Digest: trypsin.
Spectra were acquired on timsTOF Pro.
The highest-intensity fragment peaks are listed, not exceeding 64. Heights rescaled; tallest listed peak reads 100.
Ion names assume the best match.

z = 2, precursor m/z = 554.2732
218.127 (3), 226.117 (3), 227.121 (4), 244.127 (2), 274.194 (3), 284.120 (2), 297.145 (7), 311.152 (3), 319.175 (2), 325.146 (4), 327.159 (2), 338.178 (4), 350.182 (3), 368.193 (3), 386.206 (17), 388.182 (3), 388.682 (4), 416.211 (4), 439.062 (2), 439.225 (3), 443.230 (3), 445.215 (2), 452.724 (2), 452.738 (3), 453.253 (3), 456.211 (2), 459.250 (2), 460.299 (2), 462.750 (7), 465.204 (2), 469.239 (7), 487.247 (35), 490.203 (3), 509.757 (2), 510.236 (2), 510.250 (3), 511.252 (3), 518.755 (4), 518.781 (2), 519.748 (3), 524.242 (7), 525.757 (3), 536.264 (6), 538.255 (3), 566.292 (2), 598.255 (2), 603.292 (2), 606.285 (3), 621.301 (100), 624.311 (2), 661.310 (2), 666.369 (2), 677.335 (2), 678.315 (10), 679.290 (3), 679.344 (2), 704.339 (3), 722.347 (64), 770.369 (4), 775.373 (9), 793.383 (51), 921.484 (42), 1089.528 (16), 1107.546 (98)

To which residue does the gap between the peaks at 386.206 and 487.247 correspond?
Spacing 101.041 -> threonine (T), residue mass 101.048.

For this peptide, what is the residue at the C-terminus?
R, that is, arginine.

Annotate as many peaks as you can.
y2 +YR: 338.178
y4 +GE: 524.242
y5 +P: 621.301
y5++: 311.152
y6 +T: 722.347
y7 +A: 793.383
y8 +K: 921.484
y9++ +D: 518.755
b4: 386.206
b5 +T: 487.247
b5++: 244.127
b8 +PGE: 770.369
y5-H2O: 603.292
y6-H2O: 704.339
y7-H2O: 775.373
y7-NH3++: 388.682
y8-NH3++: 452.724
y9-H2O++: 509.757
y9-NH3++: 510.250
b4-H2O: 368.193
b5-H2O: 469.239
b6-H2O: 566.292
b7-NH3: 624.311
parent: 1107.546
internal DKAT: 416.211

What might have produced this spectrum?
ADKATPGEYR (firm, 99%)